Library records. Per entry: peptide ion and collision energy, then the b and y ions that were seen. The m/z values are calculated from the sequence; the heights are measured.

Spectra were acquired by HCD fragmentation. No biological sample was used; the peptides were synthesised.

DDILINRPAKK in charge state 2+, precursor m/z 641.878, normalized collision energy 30
147.113 200 y(1)
231.061 180 b(2)
275.208 20 y(2)
344.145 679 b(3)
357.224 20 y(6)++
413.767 80 y(7)++
457.229 290 b(4)
470.309 310 y(8)++
526.851 999 y(9)++
568.825 40 b(10)++
570.313 50 b(5)
584.364 310 y(10)++
713.442 509 y(6)
826.526 729 y(7)
939.610 669 y(8)
1052.694 70 y(9)
1136.642 230 b(10)

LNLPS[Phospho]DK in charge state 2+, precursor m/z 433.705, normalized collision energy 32
147.113 460 y(1)
228.134 999 b(2)
262.140 160 y(2)
263.599 20 y(4)++
341.218 40 b(3)
526.191 70 y(4)
753.318 80 y(6)

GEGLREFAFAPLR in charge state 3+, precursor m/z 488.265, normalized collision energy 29
175.119 80 y(1)
187.071 140 b(2)
193.132 150 y(3)++
228.650 40 y(4)++
244.093 20 b(3)
288.203 30 y(2)
302.184 40 y(5)++
385.256 649 y(3)
395.198 20 b(7)++
430.717 40 b(8)++
456.293 360 y(4)
504.251 10 b(9)++
513.278 20 b(5)
553.809 50 y(9)++
603.361 400 y(5)
610.351 50 y(10)++
638.862 999 y(11)++
642.321 30 b(6)
674.398 120 y(6)
789.389 70 b(7)
860.426 240 b(8)
1007.495 70 b(9)
1078.532 20 b(10)

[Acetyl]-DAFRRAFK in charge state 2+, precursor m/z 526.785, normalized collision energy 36
147.113 110 y(1)
229.082 30 b(2)
294.181 40 y(2)
344.680 90 b(5)++
365.218 30 y(3)
380.198 50 b(6)++
412.748 10 y(6)++
448.267 999 y(7)++
453.733 70 b(7)++
521.319 40 y(4)
688.353 10 b(5)

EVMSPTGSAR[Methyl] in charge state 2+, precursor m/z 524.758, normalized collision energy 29
189.135 40 y(1)
229.118 350 b(2)
301.666 450 y(6)++
345.182 100 y(7)++
360.159 50 b(3)
404.225 110 y(4)
447.191 30 b(4)
505.273 110 y(5)
602.326 999 y(6)
689.358 500 y(7)
820.398 529 y(8)

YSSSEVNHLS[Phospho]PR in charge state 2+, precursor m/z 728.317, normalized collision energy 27
175.119 100 y(1)
251.103 140 b(2)
272.172 999 y(2)
439.170 130 y(3)
552.254 60 y(4)
559.753 50 y(9)++
603.269 210 y(10)++
646.785 140 y(11)++
689.313 80 y(5)
803.356 190 y(6)
902.424 140 y(7)
904.380 160 b(8)
1017.464 100 b(9)
1205.531 60 y(10)

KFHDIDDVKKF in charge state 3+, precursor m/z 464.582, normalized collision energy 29
166.086 410 y(1)
207.118 33 b(3)++
211.642 16 y(3)++
261.176 999 y(4)++
264.632 328 b(4)++
276.171 131 b(2)
294.181 508 y(2)
318.689 377 y(5)++
321.174 213 b(5)++
376.203 180 y(6)++
378.687 360 b(6)++
413.230 147 b(3)
422.276 393 y(3)
432.745 344 y(7)++
436.201 262 b(7)++
485.735 66 b(8)++
490.258 180 y(8)++
521.345 213 y(4)
528.257 704 b(4)
549.783 262 b(9)++
558.788 933 y(9)++
613.830 197 b(10)++
632.322 835 y(10)++
636.372 295 y(5)
641.341 82 b(5)
751.398 459 y(6)
756.367 131 b(6)
864.483 82 y(7)
871.394 311 b(7)
970.463 164 b(8)
979.509 131 y(8)
1098.558 49 b(9)

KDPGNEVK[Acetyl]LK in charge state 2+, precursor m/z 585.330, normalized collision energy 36
147.113 130 y(1)
244.129 260 b(2)
260.197 130 y(2)
430.302 350 y(3)
463.769 629 y(8)++
529.371 190 y(4)
641.289 30 b(6)
658.413 80 y(5)
740.357 50 b(7)
772.456 150 y(6)
829.478 380 y(7)
910.463 60 b(8)
926.531 999 y(8)
1023.547 30 b(9)
1041.557 140 y(9)

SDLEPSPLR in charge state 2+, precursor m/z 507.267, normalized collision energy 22
203.066 50 b(2)
285.174 70 y(5)++
316.150 200 b(3)
385.256 20 y(3)
406.237 50 y(7)++
445.193 310 b(4)
472.288 20 y(4)
569.341 999 y(5)
698.383 120 y(6)
811.467 40 y(7)

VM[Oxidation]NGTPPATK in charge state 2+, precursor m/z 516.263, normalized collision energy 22
147.113 30 y(1)
247.111 589 b(2)
248.160 50 y(2)
319.198 20 y(3)
361.154 100 b(3)
416.250 50 y(4)
418.175 50 b(4)
466.729 390 y(9)++
513.303 599 y(5)
519.223 190 b(5)
614.351 90 y(6)
671.372 180 y(7)
713.329 10 b(7)
784.366 30 b(8)
785.415 999 y(8)
885.413 20 b(9)
932.451 30 y(9)